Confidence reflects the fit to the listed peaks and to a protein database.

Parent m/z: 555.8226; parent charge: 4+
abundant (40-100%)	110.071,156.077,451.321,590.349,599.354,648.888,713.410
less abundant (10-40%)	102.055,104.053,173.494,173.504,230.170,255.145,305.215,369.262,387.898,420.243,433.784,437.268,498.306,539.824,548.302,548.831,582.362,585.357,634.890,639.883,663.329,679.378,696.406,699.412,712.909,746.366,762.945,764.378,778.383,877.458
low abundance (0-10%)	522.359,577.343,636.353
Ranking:
#1 [TMTpro]-K[TMTpro]EETTVEVNMK[TMTpro] (prob. 0.99)
Calculated monoisotopic mass: 2219.2653 Da
Intensity explained: 60%
Cleavages seen: 10 of 10
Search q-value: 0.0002
From protein: ATP-dependent RNA helicase DHX29 (Dhx29, Q6PGC1)
Protein positions: 218-228
Protein's organism: Mus musculus
Precursor neutral mass: 2219.261 Da
Order not shown by the fragments: none
Explained peaks: y1 451.321, y2 582.362, y3 696.406, b1^2 369.262, b2^2 433.784, b3^2 498.306, b4^2 548.831, b5^2 599.354, b6^2 648.888, b7^2 713.410, b8^2 762.945, y3-17 679.378, b4-18^2 539.824, b5-18^2 590.349, b6-18^2 639.883, imm(E) 102.055, imm(M) 104.053, cleaved tag 305.215

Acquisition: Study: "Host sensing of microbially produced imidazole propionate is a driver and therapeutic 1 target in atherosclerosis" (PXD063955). The biological source of the sample is Mus musculus. Protease for the digest: trypsin. Measured on Orbitrap Fusion (HCD).